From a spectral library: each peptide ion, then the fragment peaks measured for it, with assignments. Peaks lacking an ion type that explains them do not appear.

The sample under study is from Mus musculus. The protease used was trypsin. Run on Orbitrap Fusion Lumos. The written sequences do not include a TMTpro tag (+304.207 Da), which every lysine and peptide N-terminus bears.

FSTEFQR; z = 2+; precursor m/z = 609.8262
175.119; 9999 = y1 / 769.402; 8361 = b4 / 450.245; 5690 = y3 / 120.081; 3988 = F immonium / 452.282; 2551 = b1 / 916.470; 2309 = b5 / 640.360; 2143 = b3 / 767.366; 2109 = y6 /
286.150; 2090 = y2-17 / 158.092; 1852 = y1-17 / 305.214; 1660 = whole tag / 539.313; 1491 = b2 / 433.219; 1489 = y3-17 / 741.407; 1412 = a4 / 622.350; 1223 = b3-18 / 303.177; 1219 = y2 /
888.475; 1183 = a5 / 424.287; 1090 = a1 / 680.333; 774 = y5 / 300.118; 658 = STE-18 internal / 579.286; 656 = y4 / 112.087; 622 = R-17 immonium / 751.392; 582 = b4-18 / 318.129; 463 = STE internal /
750.342; 447 = y6-17
Estimated probability: 99%

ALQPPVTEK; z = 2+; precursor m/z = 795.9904
974.584; 9999 = y6 / 617.394; 7167 = b3 / 489.336; 4074 = b2 / 451.320; 3838 = y1 / 305.214; 3591 = whole tag / 376.251; 3300 = b1 / 681.409; 2805 = y3 / 877.531; 2444 = y5 /
589.400; 1048 = a3 / 580.361; 997 = y2 / 348.255; 868 = a1
Estimated probability: 99%

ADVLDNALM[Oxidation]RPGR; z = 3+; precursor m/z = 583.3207
561.986; 9999 = precursor-64^3 / 866.495; 7576 = y8-64 / 590.346; 6407 = b3 / 175.119; 5721 = y1 / 329.193; 4216 = y3 / 818.457; 4069 = b5 / 1193.674; 2865 = y11-64 / 930.494; 2371 = y8 /
703.430; 1871 = b4 / 305.214; 1794 = whole tag / 158.092; 1663 = y1-17 / 1003.534; 1265 = b7 / 468.269; 1018 = y4-17 / 312.166; 910 = y3-17 / 376.251; 849 = b1 / 112.087; 847 = R-17 immonium /
568.332; 838 = y5-64 / 728.389; 764 = y6-17 / 615.298; 760 = y5-17
Estimated probability: 99%